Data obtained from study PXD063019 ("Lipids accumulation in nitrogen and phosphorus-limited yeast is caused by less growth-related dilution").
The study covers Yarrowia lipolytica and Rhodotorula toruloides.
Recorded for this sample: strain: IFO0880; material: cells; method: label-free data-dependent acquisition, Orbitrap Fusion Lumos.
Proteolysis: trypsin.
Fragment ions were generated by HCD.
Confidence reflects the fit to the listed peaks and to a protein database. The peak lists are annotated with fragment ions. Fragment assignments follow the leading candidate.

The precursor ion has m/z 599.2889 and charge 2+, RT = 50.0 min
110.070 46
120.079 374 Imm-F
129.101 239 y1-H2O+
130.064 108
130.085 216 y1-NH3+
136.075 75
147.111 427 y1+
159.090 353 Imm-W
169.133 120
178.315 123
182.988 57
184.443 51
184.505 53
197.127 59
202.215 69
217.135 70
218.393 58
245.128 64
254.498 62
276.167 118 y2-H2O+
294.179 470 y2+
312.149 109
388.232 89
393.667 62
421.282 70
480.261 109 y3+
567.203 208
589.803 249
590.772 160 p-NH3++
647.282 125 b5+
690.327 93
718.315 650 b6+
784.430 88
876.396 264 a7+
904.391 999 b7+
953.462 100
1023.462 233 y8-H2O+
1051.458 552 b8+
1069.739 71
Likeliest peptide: REETMAWFK (prob. 95%)
Mods: none; Elemental formula: C54H80N14O15S; Error: -1.3 ppm; Explained intensity: 71%; Cleavages seen: 4 of 8; Neutral mass: 1196.563 Da; Stretches of unproven order: R1-M5